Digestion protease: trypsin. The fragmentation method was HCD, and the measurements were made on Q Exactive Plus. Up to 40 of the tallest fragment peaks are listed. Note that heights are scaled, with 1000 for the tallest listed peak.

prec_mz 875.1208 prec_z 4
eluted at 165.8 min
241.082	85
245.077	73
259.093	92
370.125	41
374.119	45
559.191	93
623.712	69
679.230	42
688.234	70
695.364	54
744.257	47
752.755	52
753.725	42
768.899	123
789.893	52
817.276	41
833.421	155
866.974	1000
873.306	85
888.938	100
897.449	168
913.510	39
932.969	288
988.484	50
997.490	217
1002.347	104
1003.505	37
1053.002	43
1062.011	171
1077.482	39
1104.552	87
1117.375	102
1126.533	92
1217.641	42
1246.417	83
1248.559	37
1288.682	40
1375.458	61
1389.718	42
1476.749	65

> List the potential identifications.
TQHM(+15.99)DDEEDEEEEAQEFTALTDKEANELGK - 0.99

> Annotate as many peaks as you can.
  241.082 internal EE-H2O
  245.077 internal DE
  259.093 internal EE
  374.119 internal DEE
  559.191 b9^2+
  623.712 b10^2+
  679.230 b11-H2O^2+
  688.234 b11^2+
  695.364 y13^2+
  744.257 b6
  752.755 b12^2+
  768.899 y14^2+
  817.276 b13^2+
  833.421 y15^2+
  873.306 b7
  888.938 y16-NH3^2+
  897.449 y16^2+
  932.969 y17^2+
  988.484 y18-H2O^2+
  997.490 y18^2+
  1002.347 b8
  1003.505 y9
  1053.002 y19-H2O^2+
  1062.011 y19^2+
  1104.552 y10
  1117.375 b9
  1126.533 y20^2+
  1217.641 y11
  1246.417 b10
  1248.559 y22^2+
  1288.682 y12
  1375.458 b11
  1389.718 y13

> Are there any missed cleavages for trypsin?
The missed-cleavage count is 1, with no cut after K23.

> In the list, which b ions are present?
b6, b7, b8, b9, b10, b11, b12 and b13.

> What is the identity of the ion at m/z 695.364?
The ion observed at m/z 695.364 is y13^2+. It represents the last 13 residues (TALTDKEANELGK), charge 2+.

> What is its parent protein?
Exocyst complex component 1 (Sec3, Q9VVG4), residues 161 to 190.